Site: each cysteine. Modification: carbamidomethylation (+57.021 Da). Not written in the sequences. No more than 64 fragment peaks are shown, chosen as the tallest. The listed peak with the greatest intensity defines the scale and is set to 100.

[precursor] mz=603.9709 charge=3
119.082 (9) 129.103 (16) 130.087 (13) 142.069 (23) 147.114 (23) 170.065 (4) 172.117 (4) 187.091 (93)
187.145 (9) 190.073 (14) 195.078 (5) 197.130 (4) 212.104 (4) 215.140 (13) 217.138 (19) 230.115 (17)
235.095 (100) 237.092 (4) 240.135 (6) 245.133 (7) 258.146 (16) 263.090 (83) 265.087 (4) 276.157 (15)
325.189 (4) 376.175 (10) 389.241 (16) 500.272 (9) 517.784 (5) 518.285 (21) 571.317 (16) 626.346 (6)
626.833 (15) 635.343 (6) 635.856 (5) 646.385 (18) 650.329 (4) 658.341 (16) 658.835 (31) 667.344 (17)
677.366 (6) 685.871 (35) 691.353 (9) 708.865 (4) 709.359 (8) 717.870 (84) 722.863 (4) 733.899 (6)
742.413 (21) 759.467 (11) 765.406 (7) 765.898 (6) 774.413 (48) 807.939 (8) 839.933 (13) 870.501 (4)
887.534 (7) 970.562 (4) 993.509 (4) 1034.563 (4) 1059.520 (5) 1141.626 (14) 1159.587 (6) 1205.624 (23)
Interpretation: MMITQGNM[Oxidation]QLKELEK - 99%
Elemental formula: C75H132N20O25S3 | Monoisotopic mass: 1808.8835 Da | Mass error: +4.1 ppm | Cleavages seen: 12 of 14 | From protein: LYR motif-containing protein 2 (LYRM2, Q9NU23) | Organism: Homo sapiens | Measured neutral mass: 1808.891 Da | Residues whose order the peaks leave open: G6-N7, M8-Q9
Ion assignments: 129.103 (y(1)-H2O); 130.087 (y(1)-NH3); 147.114 (y(1)); 187.145 (int IT-CO); 197.130 (int IT-H2O); 212.104 (int TQ-H2O); 215.140 (int IT); 217.138 (int MI-CO); 230.115 (int TQ); 235.095 (a(2)); 245.133 (int MI); 258.146 (y(2)-H2O); 263.090 (b(2)); 276.157 (y(2)); 376.175 (b(3)); 389.241 (y(3)); 500.272 (y(4)-H2O); 517.784 (y(8)++); 518.285 (y(4)); 635.343 (y(11)-CH4SO++); 646.385 (y(5)); 658.341 (y(11)-H2O++); 658.835 (y(11)-NH3++); 667.344 (y(11)++); 685.871 (y(12)-CH4SO++); 708.865 (y(12)-H2O++); 709.359 (y(12)-NH3++); 717.870 (y(12)++); 742.413 (y(13)-CH4SO++); 759.467 (y(6)); 765.406 (y(13)-H2O++); 765.898 (y(13)-NH3++); 774.413 (y(13)++); 807.939 (y(14)-CH4SO++); 839.933 (y(14)++); 870.501 (y(7)-NH3); 970.562 (y(8)-CH4SO); 1034.563 (y(8)); 1141.626 (y(10)-CH4SO); 1205.624 (y(10))

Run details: Derived from Homo sapiens. Proteins were digested with trypsin. Tandem mass spectra were obtained by HCD.